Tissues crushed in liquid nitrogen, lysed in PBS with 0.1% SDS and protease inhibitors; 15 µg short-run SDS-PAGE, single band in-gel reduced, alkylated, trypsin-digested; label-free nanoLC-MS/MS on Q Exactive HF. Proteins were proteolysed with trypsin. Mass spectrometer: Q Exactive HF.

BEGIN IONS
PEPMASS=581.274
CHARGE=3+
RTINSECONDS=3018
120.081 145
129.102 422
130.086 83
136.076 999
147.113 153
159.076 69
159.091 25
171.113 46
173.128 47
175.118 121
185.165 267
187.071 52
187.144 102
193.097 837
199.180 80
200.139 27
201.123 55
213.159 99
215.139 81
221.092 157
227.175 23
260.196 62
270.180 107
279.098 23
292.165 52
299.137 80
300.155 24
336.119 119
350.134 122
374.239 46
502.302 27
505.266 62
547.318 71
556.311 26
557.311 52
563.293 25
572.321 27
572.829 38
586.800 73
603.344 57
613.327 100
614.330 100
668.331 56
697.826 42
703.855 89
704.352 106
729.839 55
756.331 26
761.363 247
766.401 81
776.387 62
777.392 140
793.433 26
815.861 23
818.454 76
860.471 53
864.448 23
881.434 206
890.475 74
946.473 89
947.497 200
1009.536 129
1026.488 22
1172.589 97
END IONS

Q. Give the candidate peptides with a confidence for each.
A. GYDAYYKDYTQNIK
Certainty: near certain

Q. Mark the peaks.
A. y1-H2O (129.102), y1-NH3 (130.086), Imm-Y (136.076), y1 (147.113), int. DA-CO (159.076), int. DA (187.071), a2 (193.097), b2 (221.092), y2 (260.196), int. YD (279.098), int. YK (292.165), b3 (336.119), int. YDA (350.134), y3 (374.239), y4 (502.302), y8++ (505.266), y9++ (586.800), y5 (603.344), y10++ (668.331), y11++ (703.855), y11++ isotope (704.352), y12++ (761.363), y6 (766.401), y7 (881.434), y8 (1009.536), y9 (1172.589)

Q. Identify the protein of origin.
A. Vitellogenin domain-containing protein (A0A7M7G6M5), residues 218 to 231.

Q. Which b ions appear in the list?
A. b2 and b3.